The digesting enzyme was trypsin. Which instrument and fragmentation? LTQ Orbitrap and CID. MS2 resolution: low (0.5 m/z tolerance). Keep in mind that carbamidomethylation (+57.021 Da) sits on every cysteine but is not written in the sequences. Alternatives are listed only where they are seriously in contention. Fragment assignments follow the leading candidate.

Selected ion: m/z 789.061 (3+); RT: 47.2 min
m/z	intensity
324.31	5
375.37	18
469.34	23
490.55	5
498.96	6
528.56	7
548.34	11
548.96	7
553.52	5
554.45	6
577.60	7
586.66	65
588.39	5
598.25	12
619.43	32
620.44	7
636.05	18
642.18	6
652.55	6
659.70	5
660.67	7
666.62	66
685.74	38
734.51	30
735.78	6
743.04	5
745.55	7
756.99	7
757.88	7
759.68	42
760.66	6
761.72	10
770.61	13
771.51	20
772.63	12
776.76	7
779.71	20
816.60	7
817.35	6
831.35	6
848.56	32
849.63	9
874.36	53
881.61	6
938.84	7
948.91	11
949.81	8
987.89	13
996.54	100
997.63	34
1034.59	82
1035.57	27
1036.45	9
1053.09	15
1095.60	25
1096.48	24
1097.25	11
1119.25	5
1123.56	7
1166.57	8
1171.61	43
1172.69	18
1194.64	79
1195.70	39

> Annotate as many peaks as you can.
- y3+, 375.37
- b4+, 469.34
- b9++, 498.96
- b10++ or b5-H2O+, 548.34
- b11++, 598.25
- y5+, 619.43
- y5+ 13C, 620.44
- y10++, 636.05
- b12++, 666.62
- y11++, 685.74
- b7+ or y6+, 734.51
- y12++, 743.04
- b13++, 759.68
- y7+, 848.56
- y7+ 13C, 849.63
- b15++, 874.36
- b8+, 881.61
- y16++, 948.91
- y8+, 1034.59
- y8+ 13C, 1035.57
- b10+, 1095.60
- y9+, 1171.61
- y9+ 13C, 1172.69
- b11+, 1194.64
- b11+ 13C, 1195.70

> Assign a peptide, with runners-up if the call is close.
RAQLPPAFDVVHWNDEDISR
Conf.: firm, 99%
Competing matches: none close

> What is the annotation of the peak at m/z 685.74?
m/z 685.74 corresponds to y11++, i.e. the last 11 residues (VVHWNDEDISR), charge 2+.

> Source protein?
Guide RNA binding protein (Tb11.01.4860, Q382K8), residues 68 to 87.

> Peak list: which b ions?
b4, b8, b9, b10, b11, b12, b13 and b15.